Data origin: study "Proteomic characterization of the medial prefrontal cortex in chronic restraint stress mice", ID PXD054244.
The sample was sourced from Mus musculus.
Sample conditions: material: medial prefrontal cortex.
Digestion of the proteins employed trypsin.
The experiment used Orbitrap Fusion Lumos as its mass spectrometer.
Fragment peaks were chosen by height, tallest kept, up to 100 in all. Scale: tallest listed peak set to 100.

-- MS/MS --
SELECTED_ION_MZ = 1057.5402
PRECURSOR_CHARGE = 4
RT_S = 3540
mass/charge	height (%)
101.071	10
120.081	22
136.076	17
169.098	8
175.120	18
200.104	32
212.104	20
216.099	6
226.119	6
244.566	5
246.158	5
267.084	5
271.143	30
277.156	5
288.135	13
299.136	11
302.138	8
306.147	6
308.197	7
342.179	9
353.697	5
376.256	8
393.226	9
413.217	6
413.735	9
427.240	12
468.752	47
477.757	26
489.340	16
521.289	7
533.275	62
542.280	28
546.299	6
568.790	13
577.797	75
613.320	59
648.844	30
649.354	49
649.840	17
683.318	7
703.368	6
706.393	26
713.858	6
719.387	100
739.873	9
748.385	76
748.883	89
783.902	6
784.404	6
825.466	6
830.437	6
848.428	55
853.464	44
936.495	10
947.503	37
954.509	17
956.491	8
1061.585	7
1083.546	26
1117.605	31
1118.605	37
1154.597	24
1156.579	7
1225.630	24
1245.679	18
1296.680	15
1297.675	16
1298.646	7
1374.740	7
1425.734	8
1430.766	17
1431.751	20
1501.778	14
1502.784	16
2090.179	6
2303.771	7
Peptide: (+304.21)-ALC(+57.02)GFTEAAAQAAYLVGVSDPNSQAGQQGLVEPTQFAR
Certainty: 99%
Molecular formula: C178[13C]7H289N49[15N]2O60S
Precursor mass error: +6.9 ppm
Intensity explained: 47%
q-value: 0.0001
Source protein: Talin-1 (Tln1, P26039)
Protein's organism: Mus musculus
Stretches of unproven order: C3-G4, Q11-Q24, G26-Q27, G29-L30, P33-T34
Ions assigned: 101.071 (immonium Q), 120.081 (immonium F), 136.076 (immonium Y), 175.120 (y1), 246.158 (y2), 271.143 (int. AAQ), 288.135 (int. GFT-18), 299.136 (int. PNS), 302.138 (int. TEA), 306.147 (int. GFT), 342.179 (int. AAAQ), 376.256 (b1), 393.226 (y3), 489.340 (b2), 521.289 (y4), 706.393 (b4), 719.387 (y6), 825.466 (a5), 830.437 (y7-18), 848.428 (y7), 853.464 (b5), 936.495 (b6-18), 947.503 (y8), 954.509 (b6), 1083.546 (b7), 1117.605 (y10), 1118.605 (y10 iso1), 1154.597 (b8), 1225.630 (b9), 1245.679 (y11), 1296.680 (b10), 1297.675 (b10 iso1), 1430.766 (y13), 1501.778 (y14), 1502.784 (y14 iso1)